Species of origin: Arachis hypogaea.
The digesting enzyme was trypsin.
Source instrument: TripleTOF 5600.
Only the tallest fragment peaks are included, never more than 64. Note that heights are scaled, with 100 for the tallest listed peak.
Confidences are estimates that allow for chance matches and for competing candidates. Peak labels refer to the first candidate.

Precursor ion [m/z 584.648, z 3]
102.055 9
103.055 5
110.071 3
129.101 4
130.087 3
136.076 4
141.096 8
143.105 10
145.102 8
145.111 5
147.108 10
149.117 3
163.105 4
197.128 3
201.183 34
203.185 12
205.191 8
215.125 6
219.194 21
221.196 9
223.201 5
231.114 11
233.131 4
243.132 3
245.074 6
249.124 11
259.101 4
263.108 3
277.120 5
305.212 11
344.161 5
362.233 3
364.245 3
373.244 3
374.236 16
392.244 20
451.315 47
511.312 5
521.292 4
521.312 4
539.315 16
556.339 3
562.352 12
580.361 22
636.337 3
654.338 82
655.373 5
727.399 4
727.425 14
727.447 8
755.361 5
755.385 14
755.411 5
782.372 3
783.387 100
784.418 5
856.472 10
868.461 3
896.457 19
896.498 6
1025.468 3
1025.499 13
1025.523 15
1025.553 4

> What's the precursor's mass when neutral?
With 1.00728 as the proton mass, (m/z − 1.00728) × 3 = 1750.922 Da.

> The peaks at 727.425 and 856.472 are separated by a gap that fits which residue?
Peak-to-peak difference 129.047; matches glutamate (E), residue mass 129.043.

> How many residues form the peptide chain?
9 residues.

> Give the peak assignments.
| m/z | ion |
|---|---|
| 102.055 | imm E |
| 243.132 | internal-EI |
| 249.124 | internal-EF-CO |
| 277.120 | internal-EF |
| 305.212 | cleaved tag |
| 364.245 | a1 |
| 392.244 | b1 |
| 451.315 | y1 |
| 511.312 | a2 |
| 521.312 | b2-H2O |
| 539.315 | b2 |
| 562.352 | y2-H2O |
| 580.361 | y2 |
| 636.337 | b3-H2O |
| 654.338 | b3 |
| 727.425 | y3 |
| 755.385 | a4 |
| 783.387 | b4 |
| 856.472 | y4 |
| 896.457 | b5 |
| 1025.499 | b6 |

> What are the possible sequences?
[iTRAQ8plex]-SFDEIEFEK[iTRAQ8plex]
Assignment confidence: near certain, 99%
Runners-up: none

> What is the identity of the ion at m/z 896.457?
The signal at m/z 896.457 is annotated b5: the first 5 residues (SFDEI), charge 1+.